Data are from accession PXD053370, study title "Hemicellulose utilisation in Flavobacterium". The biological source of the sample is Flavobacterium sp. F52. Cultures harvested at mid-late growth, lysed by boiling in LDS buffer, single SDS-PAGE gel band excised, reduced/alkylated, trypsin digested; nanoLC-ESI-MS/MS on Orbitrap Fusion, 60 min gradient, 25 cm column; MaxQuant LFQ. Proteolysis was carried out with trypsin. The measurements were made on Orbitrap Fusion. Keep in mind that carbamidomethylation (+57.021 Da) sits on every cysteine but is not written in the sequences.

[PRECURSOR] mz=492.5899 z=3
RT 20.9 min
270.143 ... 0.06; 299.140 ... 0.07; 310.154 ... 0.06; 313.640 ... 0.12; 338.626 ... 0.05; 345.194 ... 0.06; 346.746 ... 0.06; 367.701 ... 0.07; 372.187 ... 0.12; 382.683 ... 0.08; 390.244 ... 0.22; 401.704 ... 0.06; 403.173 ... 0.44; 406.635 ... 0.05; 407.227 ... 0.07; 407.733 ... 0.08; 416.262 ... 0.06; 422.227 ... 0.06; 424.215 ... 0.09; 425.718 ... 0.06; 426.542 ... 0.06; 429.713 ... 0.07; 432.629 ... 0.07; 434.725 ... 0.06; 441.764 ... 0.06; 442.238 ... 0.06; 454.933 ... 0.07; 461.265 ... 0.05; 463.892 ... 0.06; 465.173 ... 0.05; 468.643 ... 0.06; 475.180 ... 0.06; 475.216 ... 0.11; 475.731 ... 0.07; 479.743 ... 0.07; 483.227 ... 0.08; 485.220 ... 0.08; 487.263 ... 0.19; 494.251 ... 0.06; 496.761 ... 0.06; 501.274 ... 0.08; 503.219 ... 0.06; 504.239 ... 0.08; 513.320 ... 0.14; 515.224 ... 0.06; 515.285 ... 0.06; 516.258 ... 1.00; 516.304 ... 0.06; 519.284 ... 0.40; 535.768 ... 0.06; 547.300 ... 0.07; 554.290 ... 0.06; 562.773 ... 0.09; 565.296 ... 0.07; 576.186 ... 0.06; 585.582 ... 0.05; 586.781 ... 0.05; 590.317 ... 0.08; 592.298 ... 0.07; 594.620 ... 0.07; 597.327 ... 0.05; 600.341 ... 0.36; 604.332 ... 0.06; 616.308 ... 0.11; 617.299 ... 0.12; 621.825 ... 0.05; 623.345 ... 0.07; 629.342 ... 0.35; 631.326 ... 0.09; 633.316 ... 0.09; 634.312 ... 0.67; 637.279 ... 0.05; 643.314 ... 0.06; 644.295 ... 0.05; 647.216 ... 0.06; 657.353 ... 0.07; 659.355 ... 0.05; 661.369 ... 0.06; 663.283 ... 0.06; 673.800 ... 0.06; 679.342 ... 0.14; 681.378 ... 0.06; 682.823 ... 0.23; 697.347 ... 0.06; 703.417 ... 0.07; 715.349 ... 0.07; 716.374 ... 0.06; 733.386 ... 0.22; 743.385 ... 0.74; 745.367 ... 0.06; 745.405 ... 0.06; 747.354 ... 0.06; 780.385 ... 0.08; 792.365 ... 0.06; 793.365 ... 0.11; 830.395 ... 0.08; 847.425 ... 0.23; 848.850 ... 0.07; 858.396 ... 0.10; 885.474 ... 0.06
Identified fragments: 390.244 (y3+) | 519.284 (y4+) | 634.312 (y5+) | 733.386 (y6+) | 847.425 (y7+) | 424.215 (y7++) | 403.173 (b3+) | 516.258 (b4+) | 629.342 (b5+) | 743.385 (b6+) | 501.274 (y4-H2O+) | 616.308 (y5-H2O+) | 830.395 (y7-NH3+)
Top candidate: RMDILNVDESKR (almost certain)
Formula: C60H106N20O21S
Theoretical neutral mass: 1474.7562 Da
Precursor error: -5.6 ppm
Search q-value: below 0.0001